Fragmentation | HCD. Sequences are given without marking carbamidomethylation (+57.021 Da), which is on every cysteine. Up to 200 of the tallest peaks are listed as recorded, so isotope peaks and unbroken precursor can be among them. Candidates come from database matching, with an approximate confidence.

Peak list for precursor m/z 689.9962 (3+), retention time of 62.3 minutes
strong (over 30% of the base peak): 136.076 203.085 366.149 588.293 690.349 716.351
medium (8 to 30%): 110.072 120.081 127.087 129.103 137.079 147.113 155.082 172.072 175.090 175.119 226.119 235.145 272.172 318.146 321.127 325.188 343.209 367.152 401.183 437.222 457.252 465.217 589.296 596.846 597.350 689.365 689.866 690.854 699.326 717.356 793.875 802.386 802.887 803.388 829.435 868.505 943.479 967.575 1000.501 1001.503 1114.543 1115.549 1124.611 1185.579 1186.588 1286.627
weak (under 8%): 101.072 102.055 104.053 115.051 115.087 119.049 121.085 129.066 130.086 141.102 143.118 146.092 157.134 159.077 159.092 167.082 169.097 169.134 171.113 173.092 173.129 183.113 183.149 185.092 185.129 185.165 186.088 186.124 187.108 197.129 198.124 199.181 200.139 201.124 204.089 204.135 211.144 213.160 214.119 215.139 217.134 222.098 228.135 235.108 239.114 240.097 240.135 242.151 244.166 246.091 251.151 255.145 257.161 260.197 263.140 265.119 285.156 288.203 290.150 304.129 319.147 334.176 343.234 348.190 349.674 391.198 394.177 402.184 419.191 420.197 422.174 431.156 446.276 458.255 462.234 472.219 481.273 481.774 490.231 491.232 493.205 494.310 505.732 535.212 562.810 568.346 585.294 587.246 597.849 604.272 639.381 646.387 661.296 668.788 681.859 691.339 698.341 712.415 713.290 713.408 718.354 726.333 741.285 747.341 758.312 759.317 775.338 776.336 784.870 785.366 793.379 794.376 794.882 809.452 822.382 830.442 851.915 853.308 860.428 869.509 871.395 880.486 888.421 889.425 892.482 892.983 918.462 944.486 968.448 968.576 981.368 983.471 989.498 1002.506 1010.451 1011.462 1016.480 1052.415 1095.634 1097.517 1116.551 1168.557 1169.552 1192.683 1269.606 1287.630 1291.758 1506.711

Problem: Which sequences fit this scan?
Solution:
#1 AMYVPGYTANGNIQMNAPR, probability 99%

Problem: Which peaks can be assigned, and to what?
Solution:
175.12 → y1
272.17 → y2
343.21 → y3
457.25 → y4
588.29 → y5
716.35 → y6
829.44 → y7
943.48 → y8
1000.50 → y9
1114.54 → y10
1185.58 → y11
1286.63 → y12
1506.71 → y14
802.39 → y15²⁺
851.92 → y16²⁺
203.09 → b2
366.15 → b3
465.22 → b4
255.15 → y2-NH3
699.33 → y6-NH3
983.47 → y9-NH3
1097.52 → y10-NH3
1168.56 → y11-NH3
1269.61 → y12-NH3
793.38 → y15-H2O²⁺
793.88 → y15-NH3²⁺
175.09 → a2
437.22 → a4
127.09 → internal PG-CO
141.10 → internal AP-CO
155.08 → internal PG
169.10 → internal AP
169.13 → internal VP-CO
172.07 → internal NG
173.09 → internal TA
186.09 → internal AN
197.13 → internal VP
200.14 → internal NI-CO
228.14 → internal NI
235.15 → internal YV-CO
242.15 → internal IQ
246.09 → internal MN
263.14 → internal YV
265.12 → internal YT
285.16 → internal GNI
318.15 → internal PGY
394.18 → internal MYV
419.19 → internal PGYT
490.23 → internal PGYTA
491.23 → internal MYVP
604.27 → internal PGYTAN
101.07 → immonium Q
104.05 → immonium M
136.08 → immonium Y
137.08 → immonium Y+i
204.09 → b2+i
319.15 → internal PGY+i
367.15 → b3+i
420.20 → internal PGYT+i
458.26 → y4+i
589.30 → y5+i
717.36 → y6+i
718.35 → y6+2i
794.38 → y15-NH3²⁺+i
794.88 → y15-NH3²⁺+2i
802.89 → y15²⁺+i
803.39 → y15²⁺+2i
830.44 → y7+i
944.49 → y8+i
1001.50 → y9+i
1002.51 → y9+2i
1115.55 → y10+i
1116.55 → y10+2i
1169.55 → y11-NH3+i
1186.59 → y11+i
1287.63 → y12+i

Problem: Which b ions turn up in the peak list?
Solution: b2, b3 and b4.

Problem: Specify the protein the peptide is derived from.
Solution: Calcium-activated chloride channel regulator 2 (CLCA2, Q9UQC9), residues 709 to 727.

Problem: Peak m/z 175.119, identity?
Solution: The ion y1 gives the peak at m/z 175.119; it corresponds to the last residue (R), charge 1+.